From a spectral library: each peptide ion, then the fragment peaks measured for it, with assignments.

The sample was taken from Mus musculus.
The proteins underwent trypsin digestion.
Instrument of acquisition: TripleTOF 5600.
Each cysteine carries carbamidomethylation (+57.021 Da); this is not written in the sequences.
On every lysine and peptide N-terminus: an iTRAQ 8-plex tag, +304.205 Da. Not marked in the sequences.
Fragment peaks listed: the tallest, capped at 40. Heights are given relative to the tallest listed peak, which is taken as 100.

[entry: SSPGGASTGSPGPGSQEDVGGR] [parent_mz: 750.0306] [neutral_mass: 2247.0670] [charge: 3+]
127.087; 6 int(PG-CO)
155.081; 9 int(PG)
201.182; 6
289.161; 13 y3
370.173; 7 int(PGSQ)
374.234; 10
388.230; 35 y4
392.244; 15 b1
461.266; 15 b2-H2O
479.277; 27 b2
503.262; 15 y5
632.301; 13 y6
633.345; 6 b4
690.365; 22 b5
690.389; 7
733.423; 10
760.360; 7 y7
761.395; 15
761.416; 15 b6
768.318; 9
830.427; 10 b7-H2O
847.391; 18 y8
848.438; 12 b7
904.415; 26 y9
949.487; 6 b8
1001.462; 17 y10
1001.470; 33
1006.511; 8 b9
1040.477; 9 y11-H2O
1058.491; 32 y11
1058.499; 6
1065.533; 8
1065.559; 7
1075.531; 15 b10-H2O
1093.548; 22 b10
1094.524; 6
1137.525; 6 y12-H2O
1155.542; 100 y12
1155.595; 6
1299.583; 6 y14
$$$$
How sure: confident, 99%